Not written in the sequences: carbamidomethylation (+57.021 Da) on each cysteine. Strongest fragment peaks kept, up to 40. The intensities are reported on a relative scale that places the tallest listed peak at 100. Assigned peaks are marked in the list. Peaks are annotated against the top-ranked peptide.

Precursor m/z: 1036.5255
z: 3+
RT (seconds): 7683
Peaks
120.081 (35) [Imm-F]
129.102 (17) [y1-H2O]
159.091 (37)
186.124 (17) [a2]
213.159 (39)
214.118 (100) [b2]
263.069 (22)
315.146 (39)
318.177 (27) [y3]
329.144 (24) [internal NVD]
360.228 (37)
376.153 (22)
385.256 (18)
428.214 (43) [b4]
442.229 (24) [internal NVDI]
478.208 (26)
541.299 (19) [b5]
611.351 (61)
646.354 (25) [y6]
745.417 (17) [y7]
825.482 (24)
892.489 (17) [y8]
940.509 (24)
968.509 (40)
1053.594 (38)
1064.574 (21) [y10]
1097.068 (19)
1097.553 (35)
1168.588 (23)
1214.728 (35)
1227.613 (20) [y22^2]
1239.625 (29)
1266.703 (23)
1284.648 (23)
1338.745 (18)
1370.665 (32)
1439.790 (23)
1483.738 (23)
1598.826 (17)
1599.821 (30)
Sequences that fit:
  VNVDIINFGEEEVNTEKLTAFVNTLNGK (90%)
Modified residues: none
Molecular formula: C137H219N35O47
Monoisotopic mass: 3106.5823 Da
Precursor error: -8.9 ppm
Protein: 26S proteasome non-ATPase regulatory subunit 4 (Psmd4, O35226)
Measured neutral mass: 3106.555 Da
Probable second peptide in the scan: WQYLLMAAEPYETIAFK, charge 2, m/z 1037.52; its peaks: b2 315.15, b3 478.21, y8 968.51, y9 1097.55, y10 1168.59, y11 1239.63, y12 1370.67

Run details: The sample is from Mus musculus. The protease used was trypsin. Instrument: Orbitrap Exploris 480, HCD.